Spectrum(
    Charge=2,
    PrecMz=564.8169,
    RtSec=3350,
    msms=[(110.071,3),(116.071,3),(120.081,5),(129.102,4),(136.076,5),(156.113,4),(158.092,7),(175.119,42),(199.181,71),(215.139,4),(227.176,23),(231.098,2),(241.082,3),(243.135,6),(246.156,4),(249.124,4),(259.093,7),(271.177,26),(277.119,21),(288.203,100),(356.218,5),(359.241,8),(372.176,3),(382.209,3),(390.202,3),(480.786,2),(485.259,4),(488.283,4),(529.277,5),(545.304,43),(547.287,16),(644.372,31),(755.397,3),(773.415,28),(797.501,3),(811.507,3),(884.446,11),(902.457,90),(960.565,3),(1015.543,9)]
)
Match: LIEEVGELAR, very high, 99%
Molecular formula: C49H85N13O17 | Protein match: Nucleotide pyrophosphohydrolase (GQ588_12705, A0A857DKG6) | Location: 31-40 | Residues whose order the peaks leave open: none
Ion assignments: 158.092 is y1-NH3 | 175.119 is y1 | 199.181 is a2 | 215.139 is internal IE-CO | 227.176 is b2 | 231.098 is internal EE-CO | 241.082 is internal EE-H2O | 243.135 is internal IE | 246.156 is y2 | 259.093 is internal EE | 356.218 is b3 | 359.241 is y3 | 372.176 is internal IEE | 485.259 is b4 | 488.283 is y4 | 545.304 is y5 | 644.372 is y6 | 755.397 is y7-H2O | 773.415 is y7 | 884.446 is y8-H2O | 902.457 is y8 | 1015.543 is y9

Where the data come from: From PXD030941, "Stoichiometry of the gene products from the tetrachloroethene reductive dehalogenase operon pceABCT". Origin (species): Dehalobacter restrictus. Digestion: trypsin. Mass spectrometer Orbitrap Exploris 480, fragmentation HCD.